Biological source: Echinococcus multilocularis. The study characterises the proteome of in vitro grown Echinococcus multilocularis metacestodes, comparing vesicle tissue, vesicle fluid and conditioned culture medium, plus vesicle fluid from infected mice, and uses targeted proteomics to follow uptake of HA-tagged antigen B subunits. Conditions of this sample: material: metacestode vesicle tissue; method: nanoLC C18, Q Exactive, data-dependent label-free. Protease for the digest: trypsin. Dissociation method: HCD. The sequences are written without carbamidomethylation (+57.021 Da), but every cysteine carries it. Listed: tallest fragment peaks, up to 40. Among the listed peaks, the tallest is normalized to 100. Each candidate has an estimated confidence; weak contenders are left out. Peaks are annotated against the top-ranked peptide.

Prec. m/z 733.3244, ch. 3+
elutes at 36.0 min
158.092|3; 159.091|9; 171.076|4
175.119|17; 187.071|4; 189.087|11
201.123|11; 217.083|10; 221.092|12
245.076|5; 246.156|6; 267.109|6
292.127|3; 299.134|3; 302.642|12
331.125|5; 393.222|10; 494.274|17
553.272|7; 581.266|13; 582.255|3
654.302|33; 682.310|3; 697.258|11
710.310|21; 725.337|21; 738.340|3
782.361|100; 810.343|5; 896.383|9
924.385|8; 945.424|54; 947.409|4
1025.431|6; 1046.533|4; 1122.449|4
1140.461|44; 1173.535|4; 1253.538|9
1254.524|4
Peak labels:
175.12,y1
246.16,y2
393.22,y3
494.27,y4
654.30,y5
725.34,y6
782.36,y7
945.42,y8
1173.54,y10
217.08,b2
331.13,b3
581.27,b5
710.31,b6
896.38,b7
1025.43,b8
1140.46,b9
1253.54,b10
158.09,y1-17
1122.45,b9-18
189.09,a2
553.27,a5
682.31,a6
221.09,internal-YG
245.08,internal-ED
267.11,internal-HE
292.13,internal-YGA
159.09,immonium W
Proposed sequence: SENLHEWEDIYGACTFAR, 99%
Modified residues: only the fixed ones
Molecular formula: C96H136N26O32S
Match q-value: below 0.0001
Measured neutral mass: 2196.951 Da
Order taken from the database: S1-E2, L4-H5